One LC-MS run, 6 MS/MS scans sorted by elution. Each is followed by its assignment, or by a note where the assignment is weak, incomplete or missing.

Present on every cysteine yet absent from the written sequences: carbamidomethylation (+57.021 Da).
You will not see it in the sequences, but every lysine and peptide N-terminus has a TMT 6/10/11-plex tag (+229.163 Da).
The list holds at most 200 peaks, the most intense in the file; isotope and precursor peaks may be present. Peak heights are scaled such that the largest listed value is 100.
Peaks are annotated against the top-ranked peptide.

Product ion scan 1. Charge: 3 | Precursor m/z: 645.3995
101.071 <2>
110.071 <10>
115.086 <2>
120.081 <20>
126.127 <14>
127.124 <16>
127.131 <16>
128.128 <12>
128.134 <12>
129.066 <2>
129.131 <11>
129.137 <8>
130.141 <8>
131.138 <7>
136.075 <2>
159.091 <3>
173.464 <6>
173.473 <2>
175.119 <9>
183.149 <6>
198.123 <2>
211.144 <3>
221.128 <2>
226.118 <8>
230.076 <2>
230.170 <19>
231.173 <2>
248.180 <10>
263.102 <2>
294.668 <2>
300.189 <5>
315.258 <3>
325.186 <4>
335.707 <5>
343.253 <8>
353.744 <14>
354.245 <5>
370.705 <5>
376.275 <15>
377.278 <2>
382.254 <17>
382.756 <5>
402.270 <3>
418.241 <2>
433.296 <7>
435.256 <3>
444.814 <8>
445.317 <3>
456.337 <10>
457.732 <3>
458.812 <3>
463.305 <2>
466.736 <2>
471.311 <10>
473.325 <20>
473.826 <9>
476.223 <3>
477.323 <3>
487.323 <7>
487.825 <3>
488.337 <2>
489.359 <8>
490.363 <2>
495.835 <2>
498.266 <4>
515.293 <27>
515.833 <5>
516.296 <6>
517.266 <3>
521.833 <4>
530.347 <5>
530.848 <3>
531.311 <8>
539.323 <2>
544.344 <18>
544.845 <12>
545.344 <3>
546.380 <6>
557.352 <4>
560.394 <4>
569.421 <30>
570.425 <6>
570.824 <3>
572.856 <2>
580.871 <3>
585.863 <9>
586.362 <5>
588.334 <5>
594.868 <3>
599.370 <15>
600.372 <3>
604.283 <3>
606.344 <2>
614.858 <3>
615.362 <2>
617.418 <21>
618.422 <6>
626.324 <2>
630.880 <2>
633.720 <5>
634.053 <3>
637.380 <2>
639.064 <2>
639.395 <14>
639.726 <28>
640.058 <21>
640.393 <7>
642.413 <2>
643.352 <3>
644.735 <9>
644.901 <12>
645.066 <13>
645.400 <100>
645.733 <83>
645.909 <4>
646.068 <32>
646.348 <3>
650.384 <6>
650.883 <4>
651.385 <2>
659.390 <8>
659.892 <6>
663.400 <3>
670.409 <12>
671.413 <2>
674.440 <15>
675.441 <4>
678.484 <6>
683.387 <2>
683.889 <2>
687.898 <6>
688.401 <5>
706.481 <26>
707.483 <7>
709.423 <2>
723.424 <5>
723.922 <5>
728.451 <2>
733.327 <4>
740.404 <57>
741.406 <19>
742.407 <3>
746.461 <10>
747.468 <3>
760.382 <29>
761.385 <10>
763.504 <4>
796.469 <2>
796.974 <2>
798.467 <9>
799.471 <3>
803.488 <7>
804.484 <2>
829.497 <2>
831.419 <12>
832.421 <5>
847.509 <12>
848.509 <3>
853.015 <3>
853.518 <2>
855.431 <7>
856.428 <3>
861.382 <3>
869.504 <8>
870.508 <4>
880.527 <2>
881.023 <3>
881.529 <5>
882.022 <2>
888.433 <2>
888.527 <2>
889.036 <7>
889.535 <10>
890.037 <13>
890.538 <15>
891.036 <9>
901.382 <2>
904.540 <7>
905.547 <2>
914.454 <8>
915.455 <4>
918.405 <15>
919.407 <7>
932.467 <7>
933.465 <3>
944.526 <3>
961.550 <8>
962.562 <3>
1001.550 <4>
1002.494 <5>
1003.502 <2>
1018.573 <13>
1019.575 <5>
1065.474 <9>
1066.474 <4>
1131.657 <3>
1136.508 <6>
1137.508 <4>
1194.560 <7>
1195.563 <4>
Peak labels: no assignments
Rank 1: unknown

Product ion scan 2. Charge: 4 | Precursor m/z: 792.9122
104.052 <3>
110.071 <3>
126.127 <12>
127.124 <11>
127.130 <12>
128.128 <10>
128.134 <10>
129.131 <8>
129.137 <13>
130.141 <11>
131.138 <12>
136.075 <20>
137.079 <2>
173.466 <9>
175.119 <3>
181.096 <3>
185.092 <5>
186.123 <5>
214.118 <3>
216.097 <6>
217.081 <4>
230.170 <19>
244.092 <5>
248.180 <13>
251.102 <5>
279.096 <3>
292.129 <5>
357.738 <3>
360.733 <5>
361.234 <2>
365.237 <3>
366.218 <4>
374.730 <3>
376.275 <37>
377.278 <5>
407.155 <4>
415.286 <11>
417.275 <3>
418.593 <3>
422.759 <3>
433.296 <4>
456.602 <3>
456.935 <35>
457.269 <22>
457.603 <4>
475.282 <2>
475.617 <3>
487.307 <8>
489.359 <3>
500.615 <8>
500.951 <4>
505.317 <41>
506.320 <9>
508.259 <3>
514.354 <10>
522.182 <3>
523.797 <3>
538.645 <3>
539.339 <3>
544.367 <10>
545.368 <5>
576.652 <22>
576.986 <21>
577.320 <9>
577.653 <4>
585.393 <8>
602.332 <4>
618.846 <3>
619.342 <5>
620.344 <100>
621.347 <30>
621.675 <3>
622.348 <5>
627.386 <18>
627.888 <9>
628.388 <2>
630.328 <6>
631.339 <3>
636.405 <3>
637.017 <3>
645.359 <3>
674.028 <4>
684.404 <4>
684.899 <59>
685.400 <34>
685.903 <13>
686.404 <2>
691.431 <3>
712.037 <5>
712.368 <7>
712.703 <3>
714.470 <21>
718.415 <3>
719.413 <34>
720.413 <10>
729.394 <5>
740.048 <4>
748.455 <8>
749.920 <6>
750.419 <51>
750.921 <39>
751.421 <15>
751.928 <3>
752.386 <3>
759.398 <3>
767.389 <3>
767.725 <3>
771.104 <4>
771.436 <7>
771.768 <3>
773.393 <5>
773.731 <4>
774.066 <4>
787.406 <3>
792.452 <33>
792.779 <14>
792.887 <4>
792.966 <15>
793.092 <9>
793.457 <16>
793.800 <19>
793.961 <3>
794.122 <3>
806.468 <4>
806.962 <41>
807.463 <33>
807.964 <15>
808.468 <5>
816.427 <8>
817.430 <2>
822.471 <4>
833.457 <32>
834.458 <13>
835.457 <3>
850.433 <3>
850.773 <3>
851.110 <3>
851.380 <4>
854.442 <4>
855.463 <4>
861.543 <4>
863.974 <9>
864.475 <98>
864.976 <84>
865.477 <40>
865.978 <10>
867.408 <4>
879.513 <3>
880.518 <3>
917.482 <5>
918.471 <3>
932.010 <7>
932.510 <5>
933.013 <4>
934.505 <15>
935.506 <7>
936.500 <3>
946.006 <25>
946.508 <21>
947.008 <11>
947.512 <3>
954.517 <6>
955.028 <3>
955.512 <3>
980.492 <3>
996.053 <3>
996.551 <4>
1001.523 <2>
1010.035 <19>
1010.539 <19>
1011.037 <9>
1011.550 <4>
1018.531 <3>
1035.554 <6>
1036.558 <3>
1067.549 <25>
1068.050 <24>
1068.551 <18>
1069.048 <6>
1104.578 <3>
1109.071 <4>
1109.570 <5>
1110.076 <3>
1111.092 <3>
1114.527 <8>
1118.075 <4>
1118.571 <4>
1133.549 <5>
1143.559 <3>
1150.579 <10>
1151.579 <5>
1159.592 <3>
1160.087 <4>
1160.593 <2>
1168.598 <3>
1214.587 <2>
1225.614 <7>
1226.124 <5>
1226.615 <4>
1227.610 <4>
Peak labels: no assignments
Rank 1: none found

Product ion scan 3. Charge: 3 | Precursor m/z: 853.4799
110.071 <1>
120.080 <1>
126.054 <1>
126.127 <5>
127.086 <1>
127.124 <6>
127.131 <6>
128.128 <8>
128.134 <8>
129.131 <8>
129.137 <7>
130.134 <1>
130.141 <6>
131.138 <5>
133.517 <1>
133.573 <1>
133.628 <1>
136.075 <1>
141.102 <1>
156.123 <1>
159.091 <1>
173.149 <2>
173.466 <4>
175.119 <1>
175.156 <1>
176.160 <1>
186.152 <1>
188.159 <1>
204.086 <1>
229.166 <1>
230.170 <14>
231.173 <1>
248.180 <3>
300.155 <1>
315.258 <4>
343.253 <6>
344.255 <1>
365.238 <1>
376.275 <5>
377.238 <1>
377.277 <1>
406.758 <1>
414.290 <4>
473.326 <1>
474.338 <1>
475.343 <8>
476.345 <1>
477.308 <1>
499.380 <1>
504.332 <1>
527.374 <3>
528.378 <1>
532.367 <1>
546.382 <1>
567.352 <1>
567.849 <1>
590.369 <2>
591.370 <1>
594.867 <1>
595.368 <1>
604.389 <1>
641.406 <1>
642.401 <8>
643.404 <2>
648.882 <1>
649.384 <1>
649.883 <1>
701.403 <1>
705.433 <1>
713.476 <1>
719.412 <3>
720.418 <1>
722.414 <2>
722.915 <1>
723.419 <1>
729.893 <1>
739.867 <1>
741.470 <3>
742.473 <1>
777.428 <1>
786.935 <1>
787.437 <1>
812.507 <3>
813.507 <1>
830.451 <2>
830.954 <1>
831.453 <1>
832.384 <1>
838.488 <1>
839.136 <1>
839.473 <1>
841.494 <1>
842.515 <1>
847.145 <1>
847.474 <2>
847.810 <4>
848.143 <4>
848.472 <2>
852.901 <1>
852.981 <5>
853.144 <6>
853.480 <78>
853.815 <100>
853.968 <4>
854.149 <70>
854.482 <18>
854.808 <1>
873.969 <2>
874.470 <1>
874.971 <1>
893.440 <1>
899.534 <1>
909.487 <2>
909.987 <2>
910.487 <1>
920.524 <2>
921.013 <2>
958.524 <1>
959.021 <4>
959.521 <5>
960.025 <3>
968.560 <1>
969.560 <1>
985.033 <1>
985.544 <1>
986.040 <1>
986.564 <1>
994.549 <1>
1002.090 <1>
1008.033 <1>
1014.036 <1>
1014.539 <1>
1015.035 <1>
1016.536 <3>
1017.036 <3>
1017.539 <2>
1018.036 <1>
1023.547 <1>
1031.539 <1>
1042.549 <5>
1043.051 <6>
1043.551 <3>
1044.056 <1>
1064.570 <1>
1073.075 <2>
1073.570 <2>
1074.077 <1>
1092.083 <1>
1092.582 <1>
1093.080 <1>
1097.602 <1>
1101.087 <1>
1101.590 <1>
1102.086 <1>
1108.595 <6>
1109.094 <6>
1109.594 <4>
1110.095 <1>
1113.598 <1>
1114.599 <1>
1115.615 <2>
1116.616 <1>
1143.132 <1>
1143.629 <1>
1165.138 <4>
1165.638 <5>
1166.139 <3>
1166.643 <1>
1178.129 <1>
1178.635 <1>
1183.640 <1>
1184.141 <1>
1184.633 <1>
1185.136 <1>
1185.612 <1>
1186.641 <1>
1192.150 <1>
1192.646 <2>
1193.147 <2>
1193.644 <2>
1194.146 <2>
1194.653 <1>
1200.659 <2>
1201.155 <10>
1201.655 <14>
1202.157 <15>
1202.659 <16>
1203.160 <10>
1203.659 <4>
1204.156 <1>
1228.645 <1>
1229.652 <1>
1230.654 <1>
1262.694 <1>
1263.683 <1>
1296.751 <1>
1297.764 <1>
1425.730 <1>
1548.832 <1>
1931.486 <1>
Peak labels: no assignments
Rank 1: unassigned

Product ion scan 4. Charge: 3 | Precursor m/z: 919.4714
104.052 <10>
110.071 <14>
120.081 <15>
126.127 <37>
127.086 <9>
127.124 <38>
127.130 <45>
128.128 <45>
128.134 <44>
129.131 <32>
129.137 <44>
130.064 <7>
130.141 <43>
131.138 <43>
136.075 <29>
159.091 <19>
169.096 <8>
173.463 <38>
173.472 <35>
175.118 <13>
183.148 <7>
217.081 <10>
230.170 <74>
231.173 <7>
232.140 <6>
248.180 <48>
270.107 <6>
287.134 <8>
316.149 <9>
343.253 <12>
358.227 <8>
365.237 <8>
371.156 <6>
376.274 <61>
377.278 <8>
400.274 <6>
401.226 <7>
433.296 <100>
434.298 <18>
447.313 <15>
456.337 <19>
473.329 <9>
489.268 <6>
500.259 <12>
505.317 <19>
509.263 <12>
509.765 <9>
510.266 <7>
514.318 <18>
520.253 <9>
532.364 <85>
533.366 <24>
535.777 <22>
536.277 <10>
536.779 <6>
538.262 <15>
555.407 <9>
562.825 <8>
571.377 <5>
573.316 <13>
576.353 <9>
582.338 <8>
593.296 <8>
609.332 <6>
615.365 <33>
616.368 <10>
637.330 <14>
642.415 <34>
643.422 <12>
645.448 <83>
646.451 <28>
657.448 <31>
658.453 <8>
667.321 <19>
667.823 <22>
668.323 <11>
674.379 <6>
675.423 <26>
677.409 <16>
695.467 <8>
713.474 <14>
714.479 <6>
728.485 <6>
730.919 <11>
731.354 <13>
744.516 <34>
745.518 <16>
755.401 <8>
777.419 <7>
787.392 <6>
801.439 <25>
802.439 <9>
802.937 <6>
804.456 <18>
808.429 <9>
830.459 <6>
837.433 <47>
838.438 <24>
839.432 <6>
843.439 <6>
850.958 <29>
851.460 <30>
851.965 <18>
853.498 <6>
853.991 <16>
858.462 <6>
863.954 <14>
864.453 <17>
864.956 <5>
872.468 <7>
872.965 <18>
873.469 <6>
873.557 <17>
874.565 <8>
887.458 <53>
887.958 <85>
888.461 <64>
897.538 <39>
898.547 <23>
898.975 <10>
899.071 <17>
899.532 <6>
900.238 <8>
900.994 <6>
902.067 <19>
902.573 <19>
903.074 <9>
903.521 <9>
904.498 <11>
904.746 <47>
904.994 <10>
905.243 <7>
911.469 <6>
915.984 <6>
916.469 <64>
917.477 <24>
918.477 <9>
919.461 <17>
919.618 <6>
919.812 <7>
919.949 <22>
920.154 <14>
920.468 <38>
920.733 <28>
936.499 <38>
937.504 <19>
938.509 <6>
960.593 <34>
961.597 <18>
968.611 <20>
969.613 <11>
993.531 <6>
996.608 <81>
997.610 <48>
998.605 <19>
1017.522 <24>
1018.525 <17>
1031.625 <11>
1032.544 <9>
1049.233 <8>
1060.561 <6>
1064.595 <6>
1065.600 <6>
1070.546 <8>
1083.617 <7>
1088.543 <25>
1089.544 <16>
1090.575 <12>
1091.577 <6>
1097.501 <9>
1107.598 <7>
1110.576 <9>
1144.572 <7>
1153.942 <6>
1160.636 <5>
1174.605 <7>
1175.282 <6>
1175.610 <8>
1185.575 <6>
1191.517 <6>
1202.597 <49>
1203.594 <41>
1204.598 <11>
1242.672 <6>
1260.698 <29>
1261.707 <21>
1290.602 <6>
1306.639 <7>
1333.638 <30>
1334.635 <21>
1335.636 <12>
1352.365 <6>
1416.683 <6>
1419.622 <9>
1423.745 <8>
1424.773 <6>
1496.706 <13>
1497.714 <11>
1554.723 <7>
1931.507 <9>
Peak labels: 104.052 is M immonium, 126.127 is reporter ion, 127.124 is reporter ion, 127.130 is reporter ion, 128.128 is reporter ion, 128.134 is reporter ion, 129.131 is reporter ion, 129.137 is reporter ion, 130.141 is reporter ion, 131.138 is reporter ion, 136.075 is Y immonium, 159.091 is W immonium, 230.170 is cleaved tag, 231.173 is cleaved tag M+1, 287.134 is internal TAN, 316.149 is internal SEV, 376.274 is y1, 377.278 is y1 M+1, 400.274 is b2, 433.296 is y2, 434.298 is y2 M+1, 514.318 is b3, 532.364 is y3, 533.366 is y3 M+1, 615.365 is b4, 616.368 is b4 M+1, 645.448 is y4, 646.451 is y4 M+1, 744.516 is y5, 745.518 is y5 M+1, 801.439 is b5, 802.439 is b5 M+1, 873.557 is y6, 874.565 is y6 M+1, 916.469 is b6, 917.477 is b6 M+1, 918.477 is b6 M+2, 960.593 is y7, 961.597 is y7 M+1, 1017.522 is b7, 1018.525 is b7 M+1, 1031.625 is y8, 1070.546 is b8-H2O, 1174.605 is a9, 1175.610 is a9 M+1, 1185.575 is b9-NH3, 1202.597 is b9, 1203.594 is b9 M+1, 1204.598 is b9 M+2, 1260.698 is y11, 1261.707 is y11 M+1, 1333.638 is b10, 1334.635 is b10 M+1, 1335.636 is b10 M+2, 1496.706 is b11, 1497.714 is b11 M+1
Rank 1: GLNTWDTANMYGN(+0.98)GASEVIVGK
Assignment confidence: 0.90
Mass error: +1.1 ppm
Matched intensity: 43%

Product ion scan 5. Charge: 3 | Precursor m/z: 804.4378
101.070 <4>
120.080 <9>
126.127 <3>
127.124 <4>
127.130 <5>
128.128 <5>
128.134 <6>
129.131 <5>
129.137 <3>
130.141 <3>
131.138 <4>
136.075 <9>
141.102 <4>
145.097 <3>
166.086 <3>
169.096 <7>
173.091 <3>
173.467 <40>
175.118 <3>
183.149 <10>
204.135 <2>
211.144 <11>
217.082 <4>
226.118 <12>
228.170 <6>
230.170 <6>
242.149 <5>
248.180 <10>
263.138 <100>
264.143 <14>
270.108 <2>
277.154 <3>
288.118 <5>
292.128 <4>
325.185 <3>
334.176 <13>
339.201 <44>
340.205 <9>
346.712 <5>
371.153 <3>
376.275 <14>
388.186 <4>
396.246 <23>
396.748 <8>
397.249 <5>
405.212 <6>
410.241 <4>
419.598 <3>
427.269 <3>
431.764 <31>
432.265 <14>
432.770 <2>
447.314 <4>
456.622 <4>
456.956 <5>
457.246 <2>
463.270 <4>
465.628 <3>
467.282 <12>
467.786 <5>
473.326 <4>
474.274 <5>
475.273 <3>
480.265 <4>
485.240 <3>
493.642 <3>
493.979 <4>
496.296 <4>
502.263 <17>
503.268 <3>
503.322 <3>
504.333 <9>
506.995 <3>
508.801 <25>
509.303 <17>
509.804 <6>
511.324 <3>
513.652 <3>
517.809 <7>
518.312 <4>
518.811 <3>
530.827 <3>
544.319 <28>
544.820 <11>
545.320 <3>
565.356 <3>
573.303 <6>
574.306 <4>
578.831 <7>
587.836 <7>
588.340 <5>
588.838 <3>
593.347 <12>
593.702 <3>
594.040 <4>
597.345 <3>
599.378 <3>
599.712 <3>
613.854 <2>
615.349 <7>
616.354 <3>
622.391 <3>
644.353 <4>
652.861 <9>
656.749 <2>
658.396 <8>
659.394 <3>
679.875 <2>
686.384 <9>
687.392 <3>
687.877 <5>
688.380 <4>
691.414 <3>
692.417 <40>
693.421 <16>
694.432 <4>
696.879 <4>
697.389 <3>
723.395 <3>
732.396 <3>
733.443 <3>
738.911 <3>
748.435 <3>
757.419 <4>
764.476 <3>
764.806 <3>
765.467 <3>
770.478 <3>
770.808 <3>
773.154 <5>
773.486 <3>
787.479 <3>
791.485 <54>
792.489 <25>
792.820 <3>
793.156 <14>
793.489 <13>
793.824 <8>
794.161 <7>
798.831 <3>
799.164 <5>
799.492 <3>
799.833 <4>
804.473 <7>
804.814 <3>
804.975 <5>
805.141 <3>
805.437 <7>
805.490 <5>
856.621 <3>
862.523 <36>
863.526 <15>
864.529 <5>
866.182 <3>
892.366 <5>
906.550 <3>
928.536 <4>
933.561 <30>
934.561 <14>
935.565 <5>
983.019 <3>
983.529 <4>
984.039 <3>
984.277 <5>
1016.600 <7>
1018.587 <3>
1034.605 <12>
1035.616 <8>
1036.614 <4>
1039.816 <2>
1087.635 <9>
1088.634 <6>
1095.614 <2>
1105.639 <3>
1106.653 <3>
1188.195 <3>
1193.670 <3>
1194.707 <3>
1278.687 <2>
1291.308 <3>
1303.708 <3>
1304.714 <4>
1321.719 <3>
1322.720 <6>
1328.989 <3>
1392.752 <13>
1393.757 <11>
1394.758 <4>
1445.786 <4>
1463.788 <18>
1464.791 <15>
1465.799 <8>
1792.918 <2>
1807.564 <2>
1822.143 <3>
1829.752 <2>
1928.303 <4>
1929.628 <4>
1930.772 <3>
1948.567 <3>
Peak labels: 101.070 is Q immonium, 120.080 is F immonium, 126.127 is reporter ion, 127.124 is reporter ion, 127.130 is reporter ion, 128.128 is reporter ion, 128.134 is reporter ion, 129.131 is reporter ion, 129.137 is reporter ion, 130.141 is reporter ion, 131.138 is reporter ion, 136.075 is Y immonium, 166.086 is y1, 230.170 is cleaved tag, 242.149 is internal VAA, 263.138 is y2, 264.143 is y2 M+1, 270.108 is internal ASE-H2O, 288.118 is internal ASE, 334.176 is y3, 339.201 is internal PLQ, 340.205 is internal PLQ M+1, 405.212 is internal LQY, 410.241 is internal APLQ, 480.265 is b2, 502.263 is internal PLQY, 503.268 is internal PLQY M+1, 565.356 is a3, 593.347 is b3, 615.349 is internal PLQYI, 616.354 is internal PLQYI M+1, 686.384 is internal PLQYIA, 687.392 is internal PLQYIA M+1, 692.417 is b4, 693.421 is b4 M+1, 791.485 is b5, 792.489 is b5 M+1, 793.489 is b5 M+2, 862.523 is b6, 863.526 is b6 M+1, 864.529 is b6 M+2, 933.561 is b7, 934.561 is b7 M+1, 935.565 is b7 M+2, 1016.600 is b8-H2O, 1034.605 is b8, 1035.616 is b8 M+1, 1036.614 is b8 M+2, 1087.635 is b9-H2O, 1088.634 is b9-H2O M+1, 1105.639 is b9, 1303.708 is b11-H2O, 1304.714 is b11-H2O M+1, 1321.719 is b11, 1392.752 is b12, 1393.757 is b12 M+1, 1394.758 is b12 M+2, 1445.786 is b13-H2O, 1463.788 is b13, 1464.791 is b13 M+1, 1465.799 is b13 M+2
Rank 1: YSIVVAATASEAAPLQYIAPF
Assignment confidence: 0.99
Mass error: -3.0 ppm
Matched intensity: 49%
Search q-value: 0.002

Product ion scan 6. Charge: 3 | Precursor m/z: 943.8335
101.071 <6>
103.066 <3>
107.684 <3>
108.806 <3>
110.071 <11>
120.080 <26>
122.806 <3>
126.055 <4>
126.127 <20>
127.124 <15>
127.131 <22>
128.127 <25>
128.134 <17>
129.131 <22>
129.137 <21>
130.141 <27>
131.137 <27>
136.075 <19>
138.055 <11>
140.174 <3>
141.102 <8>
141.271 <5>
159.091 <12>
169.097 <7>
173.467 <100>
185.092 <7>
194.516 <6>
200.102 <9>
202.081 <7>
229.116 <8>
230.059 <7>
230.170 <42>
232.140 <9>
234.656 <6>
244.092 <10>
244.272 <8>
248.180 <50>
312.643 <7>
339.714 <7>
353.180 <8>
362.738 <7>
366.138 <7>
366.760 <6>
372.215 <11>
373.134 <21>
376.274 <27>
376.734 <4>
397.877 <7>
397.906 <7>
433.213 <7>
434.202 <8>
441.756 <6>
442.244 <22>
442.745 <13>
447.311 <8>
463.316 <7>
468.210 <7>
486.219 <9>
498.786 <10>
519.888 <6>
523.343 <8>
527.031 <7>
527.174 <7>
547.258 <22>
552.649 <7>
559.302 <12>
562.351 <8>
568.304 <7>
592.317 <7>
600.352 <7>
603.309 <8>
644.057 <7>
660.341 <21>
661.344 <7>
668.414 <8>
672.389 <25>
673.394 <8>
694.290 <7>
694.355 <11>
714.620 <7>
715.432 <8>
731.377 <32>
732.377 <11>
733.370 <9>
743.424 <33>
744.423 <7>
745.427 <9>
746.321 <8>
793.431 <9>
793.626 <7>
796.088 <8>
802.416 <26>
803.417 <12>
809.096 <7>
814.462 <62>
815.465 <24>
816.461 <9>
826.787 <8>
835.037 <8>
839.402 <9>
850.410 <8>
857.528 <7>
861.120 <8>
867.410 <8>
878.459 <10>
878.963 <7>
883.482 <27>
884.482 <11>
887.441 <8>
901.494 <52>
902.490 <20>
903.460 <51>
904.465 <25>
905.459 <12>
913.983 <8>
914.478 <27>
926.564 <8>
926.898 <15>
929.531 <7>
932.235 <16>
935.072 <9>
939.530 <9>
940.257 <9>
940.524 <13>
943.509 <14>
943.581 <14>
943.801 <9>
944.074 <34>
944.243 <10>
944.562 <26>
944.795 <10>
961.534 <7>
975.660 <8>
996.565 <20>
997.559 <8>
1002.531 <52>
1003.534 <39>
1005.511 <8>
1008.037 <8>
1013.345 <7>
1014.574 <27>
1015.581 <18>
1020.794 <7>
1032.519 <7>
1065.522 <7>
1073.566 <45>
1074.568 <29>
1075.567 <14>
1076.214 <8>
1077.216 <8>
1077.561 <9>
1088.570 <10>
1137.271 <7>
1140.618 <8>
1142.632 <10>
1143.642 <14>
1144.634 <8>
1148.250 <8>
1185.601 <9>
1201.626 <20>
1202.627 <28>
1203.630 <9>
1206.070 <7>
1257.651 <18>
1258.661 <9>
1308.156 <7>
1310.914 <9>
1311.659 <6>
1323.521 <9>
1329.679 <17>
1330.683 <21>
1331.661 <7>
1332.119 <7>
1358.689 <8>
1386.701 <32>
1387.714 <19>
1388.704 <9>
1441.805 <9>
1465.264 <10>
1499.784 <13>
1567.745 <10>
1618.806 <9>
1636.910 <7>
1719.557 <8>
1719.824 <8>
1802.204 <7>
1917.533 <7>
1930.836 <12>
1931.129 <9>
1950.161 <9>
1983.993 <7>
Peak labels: 101.071 is Q immonium, 126.127 is reporter ion, 127.124 is reporter ion, 127.131 is reporter ion, 128.127 is reporter ion, 128.134 is reporter ion, 129.131 is reporter ion, 129.137 is reporter ion, 130.141 is reporter ion, 131.137 is reporter ion, 230.170 is cleaved tag, 232.140 is y2, 373.134 is internal QDE, 433.213 is y4, 486.219 is internal IQDE, 547.258 is y5, 559.302 is b3, 592.317 is y12-H2O²⁺, 660.341 is y6, 661.344 is y6 M+1, 672.389 is b4, 673.394 is b4 M+1, 715.432 is a5, 731.377 is y7, 732.377 is y7 M+1, 743.424 is b5, 744.423 is b5 M+1, 802.416 is y8, 803.417 is y8 M+1, 814.462 is b6, 815.465 is b6 M+1, 816.461 is b6 M+2, 883.482 is b7-H2O, 884.482 is b7-H2O M+1, 901.494 is b7, 902.490 is b7 M+1, 903.460 is y9, 904.465 is y9 M+1, 996.565 is b8-H2O, 1002.531 is y10, 1003.534 is y10 M+1, 1014.574 is b8, 1015.581 is b8 M+1, 1073.566 is y11, 1074.568 is y11 M+1, 1075.567 is y11 M+2, 1142.632 is b9, 1143.642 is b9 M+1, 1201.626 is y12, 1202.627 is y12 M+1, 1203.630 is y12 M+2, 1257.651 is b10, 1258.661 is b10 M+1, 1329.679 is y13, 1330.683 is y13 M+1, 1386.701 is b11, 1387.714 is b11 M+1, 1499.784 is b12
Rank 1: QSNIAASIQDEIQQAVTAALNSNGR picked at isotope +1
Assignment confidence: 0.90
Matched intensity: 48%
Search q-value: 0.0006

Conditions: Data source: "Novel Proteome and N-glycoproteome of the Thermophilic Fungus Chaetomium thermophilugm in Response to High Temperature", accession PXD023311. The analysed material came from Thermochaetoides thermophila. Recorded for this sample: strain: CGMCC 3.17990; material: mycelium; medium: CCM medium; time: 3 days growth; temperature: 30, 50 and 55 °C mixed in one TMT set; fraction: 18. enzyme=trypsin. Acquisition: HCD on Q Exactive Plus.